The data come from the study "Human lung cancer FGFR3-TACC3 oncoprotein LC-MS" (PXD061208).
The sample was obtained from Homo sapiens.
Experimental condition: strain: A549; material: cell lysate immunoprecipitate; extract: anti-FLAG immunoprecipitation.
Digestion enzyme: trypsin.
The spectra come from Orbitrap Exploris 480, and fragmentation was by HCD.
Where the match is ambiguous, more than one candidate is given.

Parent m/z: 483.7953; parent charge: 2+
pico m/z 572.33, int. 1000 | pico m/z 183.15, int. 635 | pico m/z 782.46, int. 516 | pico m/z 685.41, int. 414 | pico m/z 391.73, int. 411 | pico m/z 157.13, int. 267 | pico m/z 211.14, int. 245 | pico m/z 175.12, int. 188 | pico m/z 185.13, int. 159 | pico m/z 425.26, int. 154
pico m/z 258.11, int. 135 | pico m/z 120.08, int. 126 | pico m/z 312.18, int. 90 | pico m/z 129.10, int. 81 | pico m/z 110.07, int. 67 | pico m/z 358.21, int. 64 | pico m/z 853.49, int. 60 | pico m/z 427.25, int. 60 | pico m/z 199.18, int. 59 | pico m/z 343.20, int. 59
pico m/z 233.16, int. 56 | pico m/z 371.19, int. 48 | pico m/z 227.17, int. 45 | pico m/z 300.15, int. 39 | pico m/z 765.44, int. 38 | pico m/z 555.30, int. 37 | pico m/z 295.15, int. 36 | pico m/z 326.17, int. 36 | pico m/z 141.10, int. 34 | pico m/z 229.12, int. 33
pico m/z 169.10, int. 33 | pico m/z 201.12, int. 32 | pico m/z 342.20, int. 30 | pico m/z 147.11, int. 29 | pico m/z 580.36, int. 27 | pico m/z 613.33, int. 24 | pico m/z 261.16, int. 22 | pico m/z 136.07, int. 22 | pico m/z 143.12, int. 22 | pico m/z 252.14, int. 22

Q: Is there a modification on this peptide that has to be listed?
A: No, there is none to report.

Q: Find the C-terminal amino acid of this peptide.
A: R = arginine.

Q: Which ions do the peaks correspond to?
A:
572.33 y4
183.15 int PI-CO
782.46 y6
685.41 y5
391.73 y6^2
157.13 a2
211.14 int PI
175.12 y1
185.13 b2
425.26 y3
120.08 immonium F
312.18 y2
110.07 immonium H
358.21 int PIF
853.49 y7
427.25 y7^2
233.16 int IF-CO
765.44 y6-NH3
555.30 y4-NH3
295.15 y2-NH3
141.10 int AP-CO
169.10 int AP
261.16 int IF

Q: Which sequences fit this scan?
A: {"IAPIFLHR": 0.99}